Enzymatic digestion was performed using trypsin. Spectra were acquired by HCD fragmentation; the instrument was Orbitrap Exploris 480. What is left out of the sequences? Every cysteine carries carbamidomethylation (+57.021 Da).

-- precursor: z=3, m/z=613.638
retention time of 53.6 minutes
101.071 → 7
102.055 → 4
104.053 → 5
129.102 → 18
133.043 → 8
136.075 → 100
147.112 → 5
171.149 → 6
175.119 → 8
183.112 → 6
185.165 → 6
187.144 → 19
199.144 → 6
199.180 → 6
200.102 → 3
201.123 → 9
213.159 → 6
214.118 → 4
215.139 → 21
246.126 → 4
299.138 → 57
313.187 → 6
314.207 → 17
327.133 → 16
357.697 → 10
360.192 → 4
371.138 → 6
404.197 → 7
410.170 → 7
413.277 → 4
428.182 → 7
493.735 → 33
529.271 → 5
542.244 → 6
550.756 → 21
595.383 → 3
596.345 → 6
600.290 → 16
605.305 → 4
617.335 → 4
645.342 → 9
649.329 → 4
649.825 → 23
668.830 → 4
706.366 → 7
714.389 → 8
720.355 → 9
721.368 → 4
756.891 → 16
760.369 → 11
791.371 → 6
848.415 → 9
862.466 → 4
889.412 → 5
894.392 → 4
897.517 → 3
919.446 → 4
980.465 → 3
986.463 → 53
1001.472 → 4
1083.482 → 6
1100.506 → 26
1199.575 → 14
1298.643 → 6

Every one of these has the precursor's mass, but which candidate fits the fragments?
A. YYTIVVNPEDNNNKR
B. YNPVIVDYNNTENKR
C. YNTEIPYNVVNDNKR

The answer is A, YYTIVVNPEDNNNKR.

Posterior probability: 0.99
Peak assignments: [(175.119, "y1"), (645.342, "y5"), (760.369, "y6"), (889.412, "y7"), (986.463, "y8"), (493.735, "y8^2"), (1100.506, "y9"), (550.756, "y9^2"), (1199.575, "y10"), (600.290, "y10^2"), (1298.643, "y11"), (649.825, "y11^2"), (706.366, "y12^2"), (756.891, "y13^2"), (327.133, "b2"), (428.182, "b3"), (1083.482, "y9-NH3"), (542.244, "y9-NH3^2"), (410.170, "b3-H2O"), (299.138, "a2"), (171.149, "internal VV-CO"), (185.165, "internal IV-CO"), (187.144, "internal TI-CO"), (199.144, "internal VV"), (213.159, "internal IV"), (214.118, "internal VN"), (215.139, "internal TI"), (313.187, "internal VVN"), (314.207, "internal TIV"), (413.277, "internal TIVV"), (102.055, "Imm-E"), (136.075, "Imm-Y")]